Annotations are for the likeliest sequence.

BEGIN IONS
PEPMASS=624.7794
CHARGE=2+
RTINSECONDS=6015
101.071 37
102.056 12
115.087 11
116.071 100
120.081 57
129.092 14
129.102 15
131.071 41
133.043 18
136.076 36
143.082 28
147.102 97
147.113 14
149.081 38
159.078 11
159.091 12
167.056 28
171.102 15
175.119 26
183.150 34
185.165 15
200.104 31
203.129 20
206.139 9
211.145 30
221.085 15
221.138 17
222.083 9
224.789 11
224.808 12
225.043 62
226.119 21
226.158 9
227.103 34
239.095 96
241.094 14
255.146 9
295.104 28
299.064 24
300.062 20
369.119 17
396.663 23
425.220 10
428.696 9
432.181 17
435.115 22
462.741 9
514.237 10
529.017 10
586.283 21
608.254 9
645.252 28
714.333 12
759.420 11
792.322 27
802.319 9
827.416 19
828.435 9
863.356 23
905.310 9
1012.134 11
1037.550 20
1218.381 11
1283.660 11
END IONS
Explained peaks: 116.071 y1 +P | 435.115 b3 +NC(+57.02)C(+57.02) | 645.252 b5 +PL | 792.322 b6 +F | 863.356 b7 +A | 226.119 y2-H2O | 227.103 y2-NH3 | 101.071 imm Q | 120.081 imm F | 133.043 imm C(cam)
Proposed peptide: NC(+57.02)C(+57.02)PLFAAAQP (confident, 99%)
Modifications: carbamidomethylation on C2 and carbamidomethylation on C3; Calculated mass: 1247.5427 Da; Precursor error: +1.2 ppm; Bonds covered: 5 of 10; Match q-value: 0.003; Neutral mass: 1247.544 Da

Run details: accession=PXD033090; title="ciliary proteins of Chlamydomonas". The sample material stems from Chlamydomonas reinhardtii. The sample: strain: 21gr (CC-1690, mt+); genotype: wild type; material: cilia. The peptides come from proteins digested with trypsin. Tandem mass spectra were obtained on Q Exactive HF by means of HCD fragmentation.